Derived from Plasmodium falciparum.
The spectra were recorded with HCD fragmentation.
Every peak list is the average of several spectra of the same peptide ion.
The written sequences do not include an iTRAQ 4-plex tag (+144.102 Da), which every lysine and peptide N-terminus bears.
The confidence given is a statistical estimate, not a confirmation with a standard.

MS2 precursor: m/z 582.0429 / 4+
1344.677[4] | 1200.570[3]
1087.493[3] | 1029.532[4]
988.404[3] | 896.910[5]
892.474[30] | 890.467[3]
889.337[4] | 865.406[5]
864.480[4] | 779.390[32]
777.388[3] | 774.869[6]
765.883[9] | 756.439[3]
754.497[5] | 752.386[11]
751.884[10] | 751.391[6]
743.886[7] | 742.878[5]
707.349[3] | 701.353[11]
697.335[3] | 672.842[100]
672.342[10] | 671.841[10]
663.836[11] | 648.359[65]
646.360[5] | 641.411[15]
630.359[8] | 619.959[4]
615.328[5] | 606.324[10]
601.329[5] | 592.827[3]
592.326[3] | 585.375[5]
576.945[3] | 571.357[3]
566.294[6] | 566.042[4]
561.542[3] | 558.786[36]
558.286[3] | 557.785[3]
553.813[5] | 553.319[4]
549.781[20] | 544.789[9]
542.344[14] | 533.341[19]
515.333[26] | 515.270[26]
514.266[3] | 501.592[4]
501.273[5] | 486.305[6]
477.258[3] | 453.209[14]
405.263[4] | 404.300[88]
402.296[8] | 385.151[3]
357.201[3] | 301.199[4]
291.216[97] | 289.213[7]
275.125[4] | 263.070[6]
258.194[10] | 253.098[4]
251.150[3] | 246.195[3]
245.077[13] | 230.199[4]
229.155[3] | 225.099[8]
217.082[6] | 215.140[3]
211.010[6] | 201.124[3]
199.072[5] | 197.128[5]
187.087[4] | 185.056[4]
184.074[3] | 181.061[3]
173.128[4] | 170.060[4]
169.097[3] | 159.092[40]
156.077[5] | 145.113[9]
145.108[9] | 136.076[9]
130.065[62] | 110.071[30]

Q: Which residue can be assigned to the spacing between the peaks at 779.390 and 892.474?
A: The spacing of 113.084 matches leucine or isoleucine (L/I), whose residue mass is 113.084.

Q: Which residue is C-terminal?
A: K, lysine.

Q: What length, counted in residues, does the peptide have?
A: The peptide is 16 residues long.

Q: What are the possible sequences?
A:
* LFQDMLHSIDWM[+15.9949]DEIK [almost certain, 98%]

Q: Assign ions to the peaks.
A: 110.07 imm(H); 145.11 whole tag; 159.09 imm(W); 173.13 internal SI-28; 201.12 internal SI; 217.08 internal DE-28; 225.10 internal HS; 230.20 a1; 245.08 internal DE; 251.15 internal LH; 258.19 b1; 263.07 internal M[+15.9949]D; 291.22 y1; 404.30 y2; 405.26 b2; 453.21 internal HSID; 515.27 b7^2; 515.33 y3-18; 549.78 b8-18^2; 558.79 b8^2; 566.04 p-64^4; 566.29 p-64^4 isotope; 606.32 b9-18^2; 615.33 b9^2; 630.36 y4-18; 663.84 b10-18^2; 672.84 b10^2; 751.39 a5; 765.88 b11^2; 777.39 y5-18; 779.39 b5; 864.48 a6; 892.47 b6; 896.91 b13^2; 1029.53 b7; 1344.68 b10

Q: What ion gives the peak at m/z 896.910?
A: That's b13^2 at m/z 896.910, in other words the first 13 residues (LFQDMLHSIDWMD), charge 2+.

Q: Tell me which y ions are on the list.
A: y1 and y2.

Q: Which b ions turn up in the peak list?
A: b1, b2, b5, b6, b7, b8, b9, b10, b11 and b13.